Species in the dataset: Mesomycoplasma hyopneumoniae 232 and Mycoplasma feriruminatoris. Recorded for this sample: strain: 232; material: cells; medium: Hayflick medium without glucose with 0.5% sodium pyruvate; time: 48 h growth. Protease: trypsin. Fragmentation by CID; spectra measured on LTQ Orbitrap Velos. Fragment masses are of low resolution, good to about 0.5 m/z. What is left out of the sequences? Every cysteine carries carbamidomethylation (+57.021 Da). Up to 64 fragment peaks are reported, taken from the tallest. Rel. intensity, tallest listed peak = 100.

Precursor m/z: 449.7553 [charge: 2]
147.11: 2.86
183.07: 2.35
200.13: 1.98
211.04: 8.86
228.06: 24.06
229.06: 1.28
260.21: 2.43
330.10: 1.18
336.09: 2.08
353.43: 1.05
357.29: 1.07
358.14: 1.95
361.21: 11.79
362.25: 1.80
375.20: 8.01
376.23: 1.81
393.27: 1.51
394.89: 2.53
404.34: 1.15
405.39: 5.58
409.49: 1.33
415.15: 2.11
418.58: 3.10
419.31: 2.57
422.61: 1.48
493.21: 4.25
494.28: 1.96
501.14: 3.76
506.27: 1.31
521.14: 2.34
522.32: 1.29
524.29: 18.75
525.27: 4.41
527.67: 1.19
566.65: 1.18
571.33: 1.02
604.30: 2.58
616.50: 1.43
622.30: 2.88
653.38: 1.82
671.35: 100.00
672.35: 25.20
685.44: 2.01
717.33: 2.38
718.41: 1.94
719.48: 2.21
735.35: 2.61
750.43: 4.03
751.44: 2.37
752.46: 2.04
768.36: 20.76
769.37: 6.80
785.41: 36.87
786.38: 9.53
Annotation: 147.11 -> y1; 211.04 -> b2-NH3; 228.06 -> b2; 260.21 -> y2; 361.21 -> y3; 362.25 -> y3 iso1; 375.20 -> b3; 376.23 -> b3 iso1; 521.14 -> b4-NH3; 524.29 -> y4; 525.27 -> y4 iso1; 622.30 -> b5-NH3; 671.35 -> y5; 672.35 -> y5 iso1; 735.35 -> b6-NH3; 768.36 -> y6-NH3; 769.37 -> y6-NH3 iso1; 785.41 -> y6; 786.38 -> y6 iso1
Proposed sequence: INFYTLK [very strong]
PTMs: none
Formula: C44H67N9O11
Monoisotopic mass: 897.4960 Da
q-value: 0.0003
Protein match: Leucine-rich repeat domain-containing protein (mhp555, Q600A1)
Residues: 105-111
Precursor neutral mass: 897.496 Da